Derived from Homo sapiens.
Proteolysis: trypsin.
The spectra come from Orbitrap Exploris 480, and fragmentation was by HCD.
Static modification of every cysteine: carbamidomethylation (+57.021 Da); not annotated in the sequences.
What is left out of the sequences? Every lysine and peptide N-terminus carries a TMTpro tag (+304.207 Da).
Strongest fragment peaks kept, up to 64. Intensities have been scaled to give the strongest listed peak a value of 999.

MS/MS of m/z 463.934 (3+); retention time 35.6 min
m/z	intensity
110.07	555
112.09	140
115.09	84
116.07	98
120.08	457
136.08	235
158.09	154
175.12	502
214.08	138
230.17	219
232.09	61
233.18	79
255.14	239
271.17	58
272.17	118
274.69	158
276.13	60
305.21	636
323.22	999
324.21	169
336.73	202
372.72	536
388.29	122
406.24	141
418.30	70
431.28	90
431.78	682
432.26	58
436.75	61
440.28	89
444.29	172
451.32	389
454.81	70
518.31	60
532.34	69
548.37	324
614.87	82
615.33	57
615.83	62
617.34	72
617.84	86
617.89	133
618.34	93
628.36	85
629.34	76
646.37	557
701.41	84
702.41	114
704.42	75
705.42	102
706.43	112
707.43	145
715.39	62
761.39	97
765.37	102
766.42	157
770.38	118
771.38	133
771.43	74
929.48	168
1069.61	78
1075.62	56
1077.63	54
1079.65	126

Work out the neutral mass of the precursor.
In daltons, 1388.780, from (m/z − 1.00728) × 3.

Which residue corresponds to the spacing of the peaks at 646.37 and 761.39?
Peak-to-peak difference 115.02; matches asparagine (N) with deamidation, residue mass 115.03.

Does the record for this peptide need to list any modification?
Yes. Modification entry: deamidation on N4.

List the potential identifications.
RPAN(deam)QFVPR
Conf.: confident, 99%

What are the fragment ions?
112.09 is Imm-R-NH3, 120.08 is Imm-F, 158.09 is y1-NH3, 175.12 is y1, 255.14 is y2-NH3, 271.17 is b2-NH3++, 272.17 is y2, 305.21 is whole tag, 372.72 is b4++, 436.75 is b5++, 518.31 is y4, 629.34 is y5-NH3, 646.37 is y5, 761.39 is y6, 929.48 is y8

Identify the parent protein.
Casein kinase II subunit beta (CSNK2B, P67870), residues 178 to 186.

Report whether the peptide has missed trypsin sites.
Missed sites: 0.

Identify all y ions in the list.
y1, y2, y4, y5, y6 and y8.

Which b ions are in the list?
b4 and b5.